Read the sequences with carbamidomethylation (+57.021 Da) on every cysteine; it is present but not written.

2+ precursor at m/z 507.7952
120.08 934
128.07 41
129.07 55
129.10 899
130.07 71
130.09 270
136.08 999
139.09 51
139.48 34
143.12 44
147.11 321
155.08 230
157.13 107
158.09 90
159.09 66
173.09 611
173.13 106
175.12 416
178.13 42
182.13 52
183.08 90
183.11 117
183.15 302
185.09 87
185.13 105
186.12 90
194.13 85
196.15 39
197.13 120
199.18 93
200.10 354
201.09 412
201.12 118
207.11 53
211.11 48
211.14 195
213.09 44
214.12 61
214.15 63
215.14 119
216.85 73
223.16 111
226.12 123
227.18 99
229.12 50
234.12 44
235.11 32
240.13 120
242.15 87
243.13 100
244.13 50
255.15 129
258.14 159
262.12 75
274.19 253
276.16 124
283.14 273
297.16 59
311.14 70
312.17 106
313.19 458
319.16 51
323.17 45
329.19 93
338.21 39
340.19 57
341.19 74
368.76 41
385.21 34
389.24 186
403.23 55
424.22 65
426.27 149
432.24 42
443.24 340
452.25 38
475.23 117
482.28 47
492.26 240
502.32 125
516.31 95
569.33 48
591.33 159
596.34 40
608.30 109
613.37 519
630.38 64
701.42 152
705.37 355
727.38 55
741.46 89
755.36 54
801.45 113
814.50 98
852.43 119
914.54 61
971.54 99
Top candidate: AELAQIIEK
Estimated confidence: 0.99
Modified residues: none | Chemical formula: C45H79N11O15 | Calculated mass: 1013.5757 Da | Error: +0.1 ppm | Intensity explained: 24% | Bond coverage: 7 of 8 | Specificity: one end was not made by the enzyme
Matched peaks: {"y1-H2O": 129.10, "y1-NH3": 130.09, "y1": 147.11, "a2": 173.09, "b2-H2O": 183.08, "b2": 201.09, "y2-H2O": 258.14, "y2": 276.16, "b4": 385.21, "y3": 389.24, "y4": 502.32, "y5": 630.38, "y6": 701.42, "y7": 814.50}

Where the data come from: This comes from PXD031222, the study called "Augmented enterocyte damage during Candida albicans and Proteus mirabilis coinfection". Species in the dataset: Candida albicans and Proteus mirabilis HI4320. Digestion: trypsin. Instrument = Q Exactive HF.